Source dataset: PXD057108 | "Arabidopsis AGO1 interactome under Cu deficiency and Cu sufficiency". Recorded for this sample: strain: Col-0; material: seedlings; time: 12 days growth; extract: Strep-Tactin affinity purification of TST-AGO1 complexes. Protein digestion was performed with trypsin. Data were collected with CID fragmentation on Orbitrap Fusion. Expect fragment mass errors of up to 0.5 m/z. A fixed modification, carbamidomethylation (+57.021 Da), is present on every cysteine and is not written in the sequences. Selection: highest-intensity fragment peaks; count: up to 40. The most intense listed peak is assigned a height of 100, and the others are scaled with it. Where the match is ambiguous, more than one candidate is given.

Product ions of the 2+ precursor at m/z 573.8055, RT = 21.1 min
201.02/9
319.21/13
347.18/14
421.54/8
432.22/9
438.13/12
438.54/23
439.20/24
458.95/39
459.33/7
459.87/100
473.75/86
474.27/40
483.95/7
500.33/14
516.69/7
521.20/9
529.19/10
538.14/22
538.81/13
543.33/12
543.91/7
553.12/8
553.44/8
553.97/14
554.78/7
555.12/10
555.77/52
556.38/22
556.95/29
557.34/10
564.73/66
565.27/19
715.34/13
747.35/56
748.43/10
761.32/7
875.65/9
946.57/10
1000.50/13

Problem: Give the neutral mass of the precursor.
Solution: The calculation (m/z − 1.00728) × 2 returns 1145.596 Da.

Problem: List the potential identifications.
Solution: AEAKGEELTAK
Confidence: very high

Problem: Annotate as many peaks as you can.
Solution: 319.21 = y3 +TAK, 432.22 = y4 +L, 747.35 = y7 +GEE, 438.54 = y8^2 +K, 946.57 = y9 +A, 473.75 = y9^2, 201.02 = b2 +AE, 715.34 = b7, 1000.50 = b10 +LTA, 543.33 = y5-18, 439.20 = b5-18, 564.73 = precursor-18^2, 748.43 = y7 iso1